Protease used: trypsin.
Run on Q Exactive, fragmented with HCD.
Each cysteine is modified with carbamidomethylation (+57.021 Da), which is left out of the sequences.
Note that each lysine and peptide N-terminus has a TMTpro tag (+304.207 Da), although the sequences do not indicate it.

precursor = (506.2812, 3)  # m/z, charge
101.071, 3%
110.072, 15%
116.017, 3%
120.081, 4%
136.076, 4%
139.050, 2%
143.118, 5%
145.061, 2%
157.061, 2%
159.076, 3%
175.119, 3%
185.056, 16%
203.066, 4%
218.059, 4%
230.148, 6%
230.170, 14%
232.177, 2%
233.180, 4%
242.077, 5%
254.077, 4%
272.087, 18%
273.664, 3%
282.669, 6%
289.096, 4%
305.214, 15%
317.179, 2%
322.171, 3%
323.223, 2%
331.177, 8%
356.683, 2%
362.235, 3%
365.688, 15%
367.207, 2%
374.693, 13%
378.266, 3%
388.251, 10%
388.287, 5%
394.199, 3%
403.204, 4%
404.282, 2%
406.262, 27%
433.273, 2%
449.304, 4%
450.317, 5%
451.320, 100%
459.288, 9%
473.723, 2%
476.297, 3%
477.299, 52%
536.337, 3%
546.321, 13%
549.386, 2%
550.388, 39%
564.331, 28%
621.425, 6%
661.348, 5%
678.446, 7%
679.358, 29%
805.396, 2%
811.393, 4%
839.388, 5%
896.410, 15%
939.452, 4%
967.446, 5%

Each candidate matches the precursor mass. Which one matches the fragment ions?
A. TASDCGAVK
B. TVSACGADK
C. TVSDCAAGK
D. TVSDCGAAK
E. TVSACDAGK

Select A (TASDCGAVK). Counting the matched b and y ions gives 11 for A, 2 for B, 2 for C, 2 for D and 2 for E.

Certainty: 99%
Interpreted peaks: 159.076 (int. AS) | 185.056 (int. SD-H2O) | 203.066 (int. SD) | 218.059 (int. CG) | 289.096 (int. CGA) | 305.214 (tag ion) | 378.266 (a1) | 406.262 (b1) | 449.304 (a2) | 451.320 (y1) | 459.288 (b2-H2O) | 477.299 (b2) | 536.337 (a3) | 546.321 (b3-H2O) | 550.388 (y2) | 564.331 (b3) | 621.425 (y3) | 661.348 (b4-H2O) | 678.446 (y4) | 679.358 (b4) | 811.393 (a5) | 839.388 (b5) | 896.410 (b6) | 939.452 (a7) | 967.446 (b7)